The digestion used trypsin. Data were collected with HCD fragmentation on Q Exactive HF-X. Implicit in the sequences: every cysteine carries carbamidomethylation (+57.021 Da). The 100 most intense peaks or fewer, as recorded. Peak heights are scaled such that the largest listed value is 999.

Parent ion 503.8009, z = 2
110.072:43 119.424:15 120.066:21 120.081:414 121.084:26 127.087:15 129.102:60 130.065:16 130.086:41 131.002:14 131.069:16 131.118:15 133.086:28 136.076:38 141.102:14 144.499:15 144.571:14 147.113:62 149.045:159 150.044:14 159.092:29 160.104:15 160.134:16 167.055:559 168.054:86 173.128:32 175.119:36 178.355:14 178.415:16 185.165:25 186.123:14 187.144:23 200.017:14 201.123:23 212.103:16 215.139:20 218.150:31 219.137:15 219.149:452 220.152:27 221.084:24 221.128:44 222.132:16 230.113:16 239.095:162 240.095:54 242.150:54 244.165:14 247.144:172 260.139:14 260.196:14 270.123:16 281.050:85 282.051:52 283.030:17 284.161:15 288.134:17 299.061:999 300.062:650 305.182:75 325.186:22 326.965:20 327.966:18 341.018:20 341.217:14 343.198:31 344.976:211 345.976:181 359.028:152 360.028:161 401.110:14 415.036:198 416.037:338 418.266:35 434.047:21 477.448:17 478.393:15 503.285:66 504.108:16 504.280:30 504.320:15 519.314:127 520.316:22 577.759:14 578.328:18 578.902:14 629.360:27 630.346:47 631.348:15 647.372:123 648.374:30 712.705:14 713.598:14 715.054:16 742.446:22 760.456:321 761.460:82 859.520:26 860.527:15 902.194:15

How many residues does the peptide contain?
It has 9 residues.

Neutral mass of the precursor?
Using (m/z − 1.00728) × 2, the mass is 1005.587 Da.

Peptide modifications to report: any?
No, nothing to report.

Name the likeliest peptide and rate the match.
FVIQTLSAK (prob. 0.99)

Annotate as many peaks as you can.
120.081 immonium F, 121.084 immonium F iso1, 129.102 y1-H2O, 130.086 y1-NH3, 147.113 y1, 201.123 y2-NH3, 218.150 y2, 219.149 a2, 220.152 a2 iso1, 247.144 b2, 305.182 y3, 325.186 int(IQT-H2O), 341.217 int(VIQ), 343.198 int(IQT), 418.266 y4, 519.314 y5, 520.316 y5 iso1, 629.360 y6-H2O, 630.346 y6-NH3, 631.348 y6-NH3 iso1, 647.372 y6, 648.374 y6 iso1, 742.446 y7-H2O, 760.456 y7, 761.460 y7 iso1, 859.520 y8, 860.527 y8 iso1

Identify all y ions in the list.
y1, y2, y3, y4, y5, y6, y7 and y8.

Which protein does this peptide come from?
Phytoene desaturase (A0A0F7SU58), residues 424 to 432 (other genes whose proteins hold it: 1).